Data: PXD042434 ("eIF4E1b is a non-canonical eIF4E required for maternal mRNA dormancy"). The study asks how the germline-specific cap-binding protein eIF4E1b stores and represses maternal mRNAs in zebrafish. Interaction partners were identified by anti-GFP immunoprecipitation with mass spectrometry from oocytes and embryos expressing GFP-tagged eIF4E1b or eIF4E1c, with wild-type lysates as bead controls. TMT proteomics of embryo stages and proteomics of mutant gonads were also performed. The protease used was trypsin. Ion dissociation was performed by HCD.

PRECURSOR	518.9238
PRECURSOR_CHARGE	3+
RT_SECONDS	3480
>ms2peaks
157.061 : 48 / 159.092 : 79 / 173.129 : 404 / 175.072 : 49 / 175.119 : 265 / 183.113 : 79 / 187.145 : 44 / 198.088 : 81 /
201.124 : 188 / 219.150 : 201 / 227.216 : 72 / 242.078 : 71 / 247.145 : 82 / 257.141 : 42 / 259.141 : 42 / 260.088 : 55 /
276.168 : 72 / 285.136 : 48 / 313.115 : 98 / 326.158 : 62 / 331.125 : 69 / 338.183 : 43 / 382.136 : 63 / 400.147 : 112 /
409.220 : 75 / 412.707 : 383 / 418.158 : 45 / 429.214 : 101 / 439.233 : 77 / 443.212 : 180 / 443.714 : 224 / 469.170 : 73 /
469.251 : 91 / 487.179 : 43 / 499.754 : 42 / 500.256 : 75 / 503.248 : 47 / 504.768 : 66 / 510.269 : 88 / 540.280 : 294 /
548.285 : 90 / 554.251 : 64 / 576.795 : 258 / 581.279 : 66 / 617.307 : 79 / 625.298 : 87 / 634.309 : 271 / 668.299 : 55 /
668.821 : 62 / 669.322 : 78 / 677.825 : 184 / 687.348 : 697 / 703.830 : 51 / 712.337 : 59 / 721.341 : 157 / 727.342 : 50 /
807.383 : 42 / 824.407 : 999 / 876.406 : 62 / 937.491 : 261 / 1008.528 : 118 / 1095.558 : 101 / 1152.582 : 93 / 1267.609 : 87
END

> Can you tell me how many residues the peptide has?
Its length is 14 residues.

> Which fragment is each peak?
| m/z | ion |
|---|---|
| 175.119 | y1 |
| 276.168 | y2 |
| 439.233 | y3 |
| 540.280 | y4 |
| 687.348 | y5 |
| 824.407 | y6 |
| 412.707 | y6^2+ |
| 937.491 | y7 |
| 469.251 | y7^2+ |
| 1008.528 | y8 |
| 504.768 | y8^2+ |
| 1095.558 | y9 |
| 548.285 | y9^2+ |
| 1152.582 | y10 |
| 576.795 | y10^2+ |
| 1267.609 | y11 |
| 634.309 | y11^2+ |
| 677.825 | y12^2+ |
| 721.341 | y13^2+ |
| 201.124 | b2 |
| 259.141 | y2-NH3 |
| 807.383 | y6-NH3 |
| 625.298 | y11-H2O^2+ |
| 668.821 | y12-H2O^2+ |
| 712.337 | y13-H2O^2+ |
| 183.113 | b2-H2O |
| 173.129 | a2 |
| 157.061 | int SS-H2O |
| 175.072 | int SS |
| 242.078 | int SN[+0.9840]G-H2O |
| 257.141 | int HF-CO |
| 260.088 | int SN[+0.9840]G |
| 285.136 | int HF |
| 331.125 | int N[+0.9840]GSA |
| 409.220 | int SAIH |
| 669.322 | y12-H2O^2+ M+1 |

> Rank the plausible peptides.
ISSN[+0.9840]GSAIHFTYTR
Estimated probability: 0.99
Close rivals: nothing close